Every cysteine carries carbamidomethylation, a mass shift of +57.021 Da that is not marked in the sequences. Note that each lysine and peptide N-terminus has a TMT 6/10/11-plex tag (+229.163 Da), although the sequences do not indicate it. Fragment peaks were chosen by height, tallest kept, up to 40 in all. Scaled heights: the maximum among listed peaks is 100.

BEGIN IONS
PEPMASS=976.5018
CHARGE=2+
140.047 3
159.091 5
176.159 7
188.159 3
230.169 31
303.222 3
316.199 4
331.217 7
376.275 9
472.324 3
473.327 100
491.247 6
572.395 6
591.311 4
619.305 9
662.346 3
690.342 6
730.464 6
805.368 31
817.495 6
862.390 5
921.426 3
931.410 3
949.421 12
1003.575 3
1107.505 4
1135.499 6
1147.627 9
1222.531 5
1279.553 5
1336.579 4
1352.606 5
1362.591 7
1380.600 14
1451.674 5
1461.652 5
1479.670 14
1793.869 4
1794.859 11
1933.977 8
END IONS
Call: TCQADGSWSGTVPK
Confidence: 0.99
Molecular formula: C78[13C]8H136N20[15N]2O27S
Precursor mass error: +0.8 ppm
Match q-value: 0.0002
Matched peaks:
* 159.091 = W immonium
* 230.169 = whole tag
* 303.222 = a(1)
* 331.217 = b(1)
* 376.275 = y(1)
* 473.327 = y(2)
* 491.247 = b(2)
* 572.395 = y(3)
* 591.311 = a(3)
* 619.305 = b(3)
* 662.346 = a(4)
* 690.342 = b(4)
* 730.464 = y(5)
* 805.368 = b(5)
* 817.495 = y(6)
* 862.390 = b(6)
* 921.426 = a(7)
* 931.410 = b(7)-H2O
* 949.421 = b(7)
* 1003.575 = y(7)
* 1107.505 = a(8)
* 1135.499 = b(8)
* 1147.627 = y(9)
* 1222.531 = b(9)
* 1279.553 = b(10)
* 1352.606 = a(11)
* 1362.591 = b(11)-H2O
* 1380.600 = b(11)
* 1451.674 = a(12)
* 1461.652 = b(12)-H2O
* 1479.670 = b(12)

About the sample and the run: Taxon: Nematostella vectensis. Conditions of this sample: material: decellularized mesoglea (extracellular matrix). Peptides were produced with trypsin as the protease. Tandem mass spectra were obtained on Q Exactive.